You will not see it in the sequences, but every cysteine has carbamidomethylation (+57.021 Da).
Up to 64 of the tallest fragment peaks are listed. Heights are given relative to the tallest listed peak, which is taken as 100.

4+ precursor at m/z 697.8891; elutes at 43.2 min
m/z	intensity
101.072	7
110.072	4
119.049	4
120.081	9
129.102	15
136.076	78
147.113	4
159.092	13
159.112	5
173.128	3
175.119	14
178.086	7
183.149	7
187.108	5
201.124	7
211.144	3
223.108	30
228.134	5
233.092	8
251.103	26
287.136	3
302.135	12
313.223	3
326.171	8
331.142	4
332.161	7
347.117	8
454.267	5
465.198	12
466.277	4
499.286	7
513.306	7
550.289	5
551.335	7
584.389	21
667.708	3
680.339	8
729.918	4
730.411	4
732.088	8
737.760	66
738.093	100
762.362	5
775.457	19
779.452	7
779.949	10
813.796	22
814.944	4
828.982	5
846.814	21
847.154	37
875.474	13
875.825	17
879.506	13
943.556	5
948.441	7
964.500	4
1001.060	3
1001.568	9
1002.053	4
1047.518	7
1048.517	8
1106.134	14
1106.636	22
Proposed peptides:
1. YSVDIPLDKTVVNKDVFRDPALKR	99%
Modifications: none
Calculated mass: 2787.5283 Da
Mass error: -0.4 ppm
Share of listed intensity explained: 78%
Cleavages seen: 14 of 23
Protein match: Large ribosomal subunit protein eL27 (RPL27, P61353)
Stretches of unproven order: P6-L7, N13-D15, V16-D19, P20-K23
Assigned peaks: 120.08 is imm F | 136.08 is imm Y | 159.11 is int. SV-CO | 173.13 is int. TV-CO | 175.12 is y1 | 183.15 is int. IP-CO | 187.11 is int. SV | 201.12 is int. TV | 211.14 is int. IP | 223.11 is a2 | 233.09 is b2-H2O | 251.10 is b2 | 302.14 is int. SVD | 313.22 is int. ALK | 326.17 is int. DIP | 332.16 is b3-H2O | 454.27 is int. PLDK | 465.20 is b4 | 551.34 is y9^2 | 584.39 is y5 | 667.71 is y17^3 | 729.92 is y12^2 | 737.76 is y19^3 | 738.09 is y19^3 iso1 | 775.46 is y20^3 | 779.45 is y13^2 | 779.95 is y13^2 iso1 | 813.80 is y21^3 | 828.98 is y14^2 | 846.81 is y22^3 | 847.15 is y22^3 iso1 | 875.83 is y23^3 | 879.51 is y15^2 | 943.56 is y16^2 | 1001.06 is y17^2 | 1106.13 is y19^2 | 1106.64 is y19^2 iso1

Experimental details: The sample was obtained from Homo sapiens. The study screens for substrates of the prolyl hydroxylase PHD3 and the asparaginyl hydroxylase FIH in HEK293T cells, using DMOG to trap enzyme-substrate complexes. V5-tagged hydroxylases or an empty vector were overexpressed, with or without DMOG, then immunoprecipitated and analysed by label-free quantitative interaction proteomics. Sample conditions: strain: HEK293T; medium: DMEM with 10% fetal calf serum and 2 mM glutamine; method: Q Exactive, HCD, label-free. Enzyme: trypsin. The fragments were produced by HCD.